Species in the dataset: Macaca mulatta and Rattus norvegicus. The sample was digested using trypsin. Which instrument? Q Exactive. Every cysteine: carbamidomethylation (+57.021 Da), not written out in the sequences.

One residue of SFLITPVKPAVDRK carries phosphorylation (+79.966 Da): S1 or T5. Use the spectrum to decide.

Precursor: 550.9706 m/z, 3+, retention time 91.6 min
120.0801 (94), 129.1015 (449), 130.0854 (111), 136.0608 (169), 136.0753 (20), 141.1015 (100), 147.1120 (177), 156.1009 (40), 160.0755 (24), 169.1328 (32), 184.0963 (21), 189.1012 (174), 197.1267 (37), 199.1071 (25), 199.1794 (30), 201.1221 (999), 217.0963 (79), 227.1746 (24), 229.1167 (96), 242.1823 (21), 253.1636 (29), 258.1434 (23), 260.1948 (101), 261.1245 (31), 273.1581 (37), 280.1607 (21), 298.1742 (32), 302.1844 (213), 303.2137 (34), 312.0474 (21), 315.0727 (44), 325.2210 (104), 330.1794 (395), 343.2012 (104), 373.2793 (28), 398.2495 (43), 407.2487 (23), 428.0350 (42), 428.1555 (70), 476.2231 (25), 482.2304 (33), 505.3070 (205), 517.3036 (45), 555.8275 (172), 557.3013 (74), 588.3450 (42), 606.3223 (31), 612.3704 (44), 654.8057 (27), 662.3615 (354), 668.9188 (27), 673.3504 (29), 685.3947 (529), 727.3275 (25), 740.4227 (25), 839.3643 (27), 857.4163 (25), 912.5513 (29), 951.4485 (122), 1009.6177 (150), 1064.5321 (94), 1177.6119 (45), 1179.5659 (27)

The residue carrying it is S1: S[+79.9663]FLITPVKPAVDRK. A modification at S1 accounts for b2 at 315.0727, b3 at 428.1555 and y10 2+ at 555.8275, whereas one at T5 does not.

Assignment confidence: secure, 99%
Fragment ions: immonium F 120.0801, y1-H2O 129.1015, y1-NH3 130.0854, y1 147.1120, b2-H3PO4 217.0963, int(TPV) 298.1742, y2 303.2137, b2 315.0727, int(PVK) 325.2210, b3-H3PO4 330.1794, y6 2+ 343.2012, y7-H2O 2+ 398.2495, y7 2+ 407.2487, b3 428.1555, y9 2+ 505.3070, y4 517.3036, y10 2+ 555.8275, y5 588.3450, y11 2+ 612.3704, y12 2+ 668.9188, y6 685.3947, b7-H3PO4 740.4227, y8 912.5513, y9 1009.6177